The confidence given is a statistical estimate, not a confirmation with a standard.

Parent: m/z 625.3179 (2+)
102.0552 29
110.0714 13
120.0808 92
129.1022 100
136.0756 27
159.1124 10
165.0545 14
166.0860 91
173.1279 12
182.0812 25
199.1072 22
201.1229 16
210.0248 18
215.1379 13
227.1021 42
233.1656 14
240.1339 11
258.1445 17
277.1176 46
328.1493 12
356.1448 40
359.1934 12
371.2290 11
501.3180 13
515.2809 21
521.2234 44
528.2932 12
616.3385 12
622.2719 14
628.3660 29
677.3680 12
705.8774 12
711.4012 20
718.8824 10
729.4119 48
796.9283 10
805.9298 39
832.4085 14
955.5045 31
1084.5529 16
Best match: KETGVITPEEF (0.99)
Modified residues: none
Elemental formula: C56H88N12O20
Calculated mass: 1248.6238 Da
Mass error: -2.0 ppm
Bond coverage: 7 of 10
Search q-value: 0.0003
Protein: Ubiquitin-like-conjugating enzyme ATG3 (ATG3, Q9NT62)
Location: 29-39
Species: Homo sapiens
Neutral mass: 1248.621 Da
Order not fixed by the main ion series: K1-E2, G4-V5, P8-E9
Fragment ions:
mz,ion
102.0552,E immonium
120.0808,F immonium
166.0860,y1
199.1072,int. TP
215.1379,int. IT
227.1021,int. PE
240.1339,b2-H2O
258.1445,b2
277.1176,y2-H2O
328.1493,int. TPE
356.1448,int. PEE
359.1934,b3
371.2290,int. TGVI
515.2809,b5
521.2234,y4
622.2719,y5
628.3660,b6
711.4012,b7-H2O
729.4119,b7
955.5045,b9
1084.5529,b10

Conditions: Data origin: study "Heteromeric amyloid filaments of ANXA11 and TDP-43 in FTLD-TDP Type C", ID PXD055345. In terms of species, the sample is from Homo sapiens. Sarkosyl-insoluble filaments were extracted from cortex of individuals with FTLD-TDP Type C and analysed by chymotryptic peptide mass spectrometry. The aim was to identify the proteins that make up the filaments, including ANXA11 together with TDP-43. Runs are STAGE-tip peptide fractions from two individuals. Conditions of this sample: material: prefrontal cortex, sarkosyl-insoluble filament extract; clinical group: FTLD-TDP type C; extract: sarkosyl-insoluble, chymotrypsin digest; fraction: 1. Proteins were proteolysed with chymotrypsin. Which instrument and fragmentation? Q Exactive Plus and HCD.